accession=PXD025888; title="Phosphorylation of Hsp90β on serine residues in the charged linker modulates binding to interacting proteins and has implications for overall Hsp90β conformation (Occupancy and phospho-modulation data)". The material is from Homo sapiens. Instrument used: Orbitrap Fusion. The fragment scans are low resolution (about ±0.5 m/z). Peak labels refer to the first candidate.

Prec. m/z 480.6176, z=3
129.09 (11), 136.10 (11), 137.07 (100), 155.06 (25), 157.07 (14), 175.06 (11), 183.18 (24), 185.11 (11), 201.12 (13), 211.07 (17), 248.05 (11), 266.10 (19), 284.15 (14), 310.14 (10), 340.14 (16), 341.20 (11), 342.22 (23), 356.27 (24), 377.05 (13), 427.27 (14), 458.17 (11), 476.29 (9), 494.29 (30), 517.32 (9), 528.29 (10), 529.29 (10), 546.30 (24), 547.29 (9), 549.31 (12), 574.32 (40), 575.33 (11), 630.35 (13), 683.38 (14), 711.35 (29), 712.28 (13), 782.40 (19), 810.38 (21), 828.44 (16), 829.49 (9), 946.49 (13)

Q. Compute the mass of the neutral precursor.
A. Subtract 1.00728 from the m/z and multiply the result by 3: 1438.831 Da.

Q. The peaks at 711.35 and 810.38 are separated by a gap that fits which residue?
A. Difference 99.03, in line with valine (V) (residue mass 99.07).

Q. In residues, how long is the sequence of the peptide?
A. A total of 11 residues.

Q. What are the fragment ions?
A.
155.06 → y1
284.15 → y2
494.29 → y4
630.35 → y5
211.07 → y5^3
427.27 → b3
574.32 → b4
711.35 → b5
810.38 → b6
946.49 → b7
137.07 → y1-18
266.10 → y2-18
476.29 → y4-18
546.30 → a4
356.27 → b5^2 or y6-18^2
136.10 → immonium Y
575.33 → b4+i
712.28 → b5+i

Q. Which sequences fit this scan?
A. R(+10)PYFHVK(+8)PLEK(+8)
Match confidence: 0.99

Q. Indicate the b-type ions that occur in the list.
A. b3, b4, b5, b6 and b7.

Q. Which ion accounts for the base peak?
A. m/z 137.07: y1-18, the last residue (K), charge 1+ after loss of water.